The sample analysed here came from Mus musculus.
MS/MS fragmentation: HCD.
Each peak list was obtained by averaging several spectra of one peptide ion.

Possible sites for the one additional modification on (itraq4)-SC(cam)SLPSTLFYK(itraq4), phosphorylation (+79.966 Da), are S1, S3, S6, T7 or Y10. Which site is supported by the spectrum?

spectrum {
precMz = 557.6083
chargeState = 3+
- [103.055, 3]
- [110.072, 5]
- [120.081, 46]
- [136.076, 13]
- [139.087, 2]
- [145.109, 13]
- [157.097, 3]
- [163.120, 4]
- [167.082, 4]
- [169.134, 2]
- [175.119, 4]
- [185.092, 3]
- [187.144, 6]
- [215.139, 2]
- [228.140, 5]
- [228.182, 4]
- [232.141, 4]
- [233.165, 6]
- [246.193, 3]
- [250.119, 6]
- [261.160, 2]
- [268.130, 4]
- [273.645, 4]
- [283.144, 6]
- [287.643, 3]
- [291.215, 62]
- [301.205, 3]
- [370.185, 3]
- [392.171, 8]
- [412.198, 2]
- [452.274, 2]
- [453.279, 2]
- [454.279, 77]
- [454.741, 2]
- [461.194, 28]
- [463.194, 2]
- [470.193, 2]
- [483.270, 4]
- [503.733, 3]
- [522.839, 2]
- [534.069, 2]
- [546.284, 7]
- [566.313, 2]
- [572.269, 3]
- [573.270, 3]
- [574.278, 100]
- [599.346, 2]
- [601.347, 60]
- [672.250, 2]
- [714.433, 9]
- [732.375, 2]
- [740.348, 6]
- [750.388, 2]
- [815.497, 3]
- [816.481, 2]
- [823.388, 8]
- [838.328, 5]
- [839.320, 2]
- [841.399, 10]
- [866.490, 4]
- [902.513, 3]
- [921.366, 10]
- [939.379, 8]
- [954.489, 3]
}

Putting the modification on S3 matches b1 at 232.141 and b2 at 392.171; putting it on S1 does not. b4 at 672.250 and y6 at 902.513: consistent with S3, not with S6. A modification at S3 accounts for b4 at 672.250 and y6 at 902.513, whereas one at T7 does not. The modification is located at S3, i.e. (itraq4)-SC(cam)S(ph)LPSTLFYK(itraq4).

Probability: 99%
What each peak is: {"immonium F": 120.081, "immonium Y": 136.076, "whole tag": 145.109, "internal PS-CO": 157.097, "internal PS-H2O": 167.082, "internal PS": 185.092, "internal TL-CO": 187.144, "internal TL": 215.139, "b1": 232.141, "internal LF-CO": 233.165, "internal LF": 261.160, "y1": 291.215, "b2": 392.171, "y2": 454.279, "b3-H3PO4": 461.194, "b4-H3PO4": 574.278, "y3": 601.347, "b4": 672.250, "y4": 714.433, "b6-H2O": 838.328, "b6-H2O isotope": 839.320, "y6": 902.513, "b7-H2O": 939.379}